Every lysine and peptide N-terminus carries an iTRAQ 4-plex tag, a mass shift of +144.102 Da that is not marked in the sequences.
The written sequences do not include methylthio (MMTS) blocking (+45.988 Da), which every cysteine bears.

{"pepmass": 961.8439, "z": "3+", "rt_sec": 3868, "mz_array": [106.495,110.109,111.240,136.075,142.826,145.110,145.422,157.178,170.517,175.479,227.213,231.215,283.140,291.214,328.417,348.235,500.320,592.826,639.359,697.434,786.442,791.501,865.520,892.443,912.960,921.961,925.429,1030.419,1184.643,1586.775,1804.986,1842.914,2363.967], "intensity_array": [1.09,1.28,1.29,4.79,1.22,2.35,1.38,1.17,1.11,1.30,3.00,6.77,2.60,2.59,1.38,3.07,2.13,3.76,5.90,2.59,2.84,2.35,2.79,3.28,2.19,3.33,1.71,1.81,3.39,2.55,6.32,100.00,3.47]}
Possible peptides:
1. IIESAQGQNVYPADQLM(+15.99)IIYQGK	high, 90%
Precursor mass error: +0.2 ppm
Share of listed intensity explained: 16%
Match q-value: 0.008
Precursor neutral mass: 2882.510 Da
Stretches of unproven order: I1-E3, S4-Q6, G7-V10, Y11-M17, Y20-Q21
Labelled peaks: 136.075 (imm(Y)), 145.110 (cleaved tag), 291.214 (y1), 348.235 (y2), 500.320 (b3), 639.359 (y4), 786.442 (b6), 865.520 (y6), 1184.643 (b10)

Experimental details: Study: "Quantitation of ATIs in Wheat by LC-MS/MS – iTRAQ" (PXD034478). Species in the dataset: Triticum aestivum and Triticum turgidum subsp. durum. The enzyme used for digestion was trypsin. Tandem mass spectra were obtained on Q Exactive HF.